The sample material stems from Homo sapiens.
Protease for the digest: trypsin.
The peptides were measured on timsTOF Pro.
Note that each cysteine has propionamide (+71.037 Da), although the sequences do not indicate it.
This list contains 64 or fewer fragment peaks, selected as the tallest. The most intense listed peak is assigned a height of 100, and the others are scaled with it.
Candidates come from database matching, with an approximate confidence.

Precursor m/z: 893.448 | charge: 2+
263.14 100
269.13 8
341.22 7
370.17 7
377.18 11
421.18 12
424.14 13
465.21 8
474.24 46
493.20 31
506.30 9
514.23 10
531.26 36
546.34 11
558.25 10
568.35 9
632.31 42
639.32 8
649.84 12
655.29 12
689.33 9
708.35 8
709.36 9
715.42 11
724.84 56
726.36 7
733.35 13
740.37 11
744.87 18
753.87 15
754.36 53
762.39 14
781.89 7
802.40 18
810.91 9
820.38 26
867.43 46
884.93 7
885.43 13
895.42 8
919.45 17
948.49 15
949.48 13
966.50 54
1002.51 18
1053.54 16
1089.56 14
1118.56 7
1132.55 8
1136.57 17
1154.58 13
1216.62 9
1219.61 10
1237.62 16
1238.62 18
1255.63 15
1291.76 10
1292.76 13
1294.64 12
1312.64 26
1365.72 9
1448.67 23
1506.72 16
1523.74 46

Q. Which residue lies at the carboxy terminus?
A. Residue: phenylalanine (F).

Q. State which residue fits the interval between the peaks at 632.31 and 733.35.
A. They sit 101.04 apart, and that matches threonine (T) (residue mass 101.05).

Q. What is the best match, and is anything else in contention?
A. EYQPHVIVSTTGPNPF 99%

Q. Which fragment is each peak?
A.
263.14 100 y2
269.13 8 internal-GPN
341.22 7 n/a
370.17 7 internal-TGPN
377.18 11 y3
421.18 12 b3
424.14 13 n/a
465.21 8 n/a
474.24 46 y4
493.20 31 n/a
506.30 9 n/a
514.23 10 y5-NH3
531.26 36 y5
546.34 11 internal-PHVIV
558.25 10 n/a
568.35 9 n/a
632.31 42 y6
639.32 8 n/a
649.84 12 n/a
655.29 12 b5
689.33 9 n/a
708.35 8 n/a
709.36 9 n/a
715.42 11 n/a
724.84 56 n/a
726.36 7 a6
733.35 13 y7
740.37 11 n/a
744.87 18 n/a
753.87 15 b14-NH3^2+
754.36 53 b6
762.39 14 b14^2+
781.89 7 n/a
802.40 18 b15-NH3^2+
810.91 9 b15^2+
820.38 26 y8
867.43 46 b7
884.93 7 parent-NH3^2+
885.43 13 parent-NH3^2+ iso1
895.42 8 n/a
919.45 17 y9
948.49 15 b8-H2O
949.48 13 b8-NH3
966.50 54 b8
1002.51 18 n/a
1053.54 16 b9
1089.56 14 n/a
1118.56 7 n/a
1132.55 8 n/a
1136.57 17 b10-H2O
1154.58 13 b10
1216.62 9 n/a
1219.61 10 n/a
1237.62 16 b11-H2O
1238.62 18 b11-NH3
1255.63 15 b11
1291.76 10 n/a
1292.76 13 n/a
1294.64 12 b12-H2O
1312.64 26 b12
1365.72 9 y13
1448.67 23 n/a
1506.72 16 b14-NH3
1523.74 46 b14